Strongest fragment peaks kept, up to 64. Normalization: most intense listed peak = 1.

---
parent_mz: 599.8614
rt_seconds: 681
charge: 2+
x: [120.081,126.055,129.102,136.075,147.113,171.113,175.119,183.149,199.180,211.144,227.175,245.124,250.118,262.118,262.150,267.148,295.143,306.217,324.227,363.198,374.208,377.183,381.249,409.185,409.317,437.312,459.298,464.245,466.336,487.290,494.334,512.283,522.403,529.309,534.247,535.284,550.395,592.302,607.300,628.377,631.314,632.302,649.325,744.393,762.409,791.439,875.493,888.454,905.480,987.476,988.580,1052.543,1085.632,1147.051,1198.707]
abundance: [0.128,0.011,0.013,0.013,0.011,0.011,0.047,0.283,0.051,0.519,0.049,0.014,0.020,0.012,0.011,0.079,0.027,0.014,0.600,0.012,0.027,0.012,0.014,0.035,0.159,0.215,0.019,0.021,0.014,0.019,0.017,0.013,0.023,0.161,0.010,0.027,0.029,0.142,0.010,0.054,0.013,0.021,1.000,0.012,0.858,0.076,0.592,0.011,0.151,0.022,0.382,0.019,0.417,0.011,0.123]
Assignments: 171.113 -> internal IG | 175.119 -> y1 | 183.149 -> a2 | 199.180 -> internal LL-CO | 211.144 -> b2 | 227.175 -> internal LL | 245.124 -> y2-NH3 | 262.150 -> y2 | 306.217 -> b3-H2O | 324.227 -> b3 | 363.198 -> y3 | 409.317 -> a4 | 437.312 -> b4 | 464.245 -> y4 | 494.334 -> internal PLLIG | 522.403 -> a5 | 535.284 -> y5 | 550.395 -> b5 | 592.302 -> y6 | 631.314 -> y7-H2O | 632.302 -> y7-NH3 | 649.325 -> y7 | 744.393 -> y8-H2O | 762.409 -> y8 | 875.493 -> y9 | 988.580 -> y10 | 1085.632 -> y11 | 1198.707 -> p
Proposed sequence: IPLLIGGATTSR [0.99]
Modified residues: none
Molecular formula: C53H95N15O16
Mass error: +0.1 ppm
Explained intensity: 85%
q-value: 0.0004

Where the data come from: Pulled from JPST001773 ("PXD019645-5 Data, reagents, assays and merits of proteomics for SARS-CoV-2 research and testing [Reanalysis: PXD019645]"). Enzyme: trypsin. Data acquired on Orbitrap Fusion Lumos.